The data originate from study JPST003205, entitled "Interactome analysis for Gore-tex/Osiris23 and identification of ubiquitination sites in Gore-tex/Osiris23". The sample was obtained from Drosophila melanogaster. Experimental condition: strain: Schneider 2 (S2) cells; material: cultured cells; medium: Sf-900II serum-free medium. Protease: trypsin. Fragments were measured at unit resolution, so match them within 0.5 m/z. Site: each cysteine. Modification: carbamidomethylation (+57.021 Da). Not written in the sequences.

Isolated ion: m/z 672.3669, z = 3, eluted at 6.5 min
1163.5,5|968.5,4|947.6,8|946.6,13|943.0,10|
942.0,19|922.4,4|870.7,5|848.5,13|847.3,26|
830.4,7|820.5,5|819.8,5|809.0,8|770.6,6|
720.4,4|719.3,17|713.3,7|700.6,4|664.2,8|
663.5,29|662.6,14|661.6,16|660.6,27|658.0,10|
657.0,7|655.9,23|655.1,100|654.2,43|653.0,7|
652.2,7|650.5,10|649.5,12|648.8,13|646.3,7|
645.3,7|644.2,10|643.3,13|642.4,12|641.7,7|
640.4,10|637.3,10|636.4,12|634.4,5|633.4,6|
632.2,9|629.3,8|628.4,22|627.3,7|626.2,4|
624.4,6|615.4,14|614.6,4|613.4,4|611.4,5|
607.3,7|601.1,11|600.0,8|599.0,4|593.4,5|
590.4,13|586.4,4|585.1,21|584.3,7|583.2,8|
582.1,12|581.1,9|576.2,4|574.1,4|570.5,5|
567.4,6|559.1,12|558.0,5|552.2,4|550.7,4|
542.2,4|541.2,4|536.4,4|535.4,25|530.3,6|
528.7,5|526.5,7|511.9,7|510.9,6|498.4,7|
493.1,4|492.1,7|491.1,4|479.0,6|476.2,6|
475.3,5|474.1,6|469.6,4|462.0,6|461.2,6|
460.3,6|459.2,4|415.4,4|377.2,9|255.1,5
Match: ATKVDRDAVLVQENVTTR [99%]
Molecular formula: C84H147N27O30 | Monoisotopic mass: 2014.0807 Da | Precursor mass error: -0.9 ppm | Explained intensity: 23% | Bond coverage: 7 of 17 | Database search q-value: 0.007 | Species: Drosophila melanogaster
Peak identities: 377.2 y3 +TTR, 590.4 y5 +NV, 719.3 y6 +E, 847.3 y7 +Q, 946.6 y8 +V, 530.3 y9^2 +L, 615.4 y11^2 +AV, 535.4 b10^2, 585.1 b11^2 +V, 654.2 b6-NH3, 648.8 b12^2 or y17^3, 720.4 y6 isotope, 848.5 y7 isotope, 947.6 y8 isotope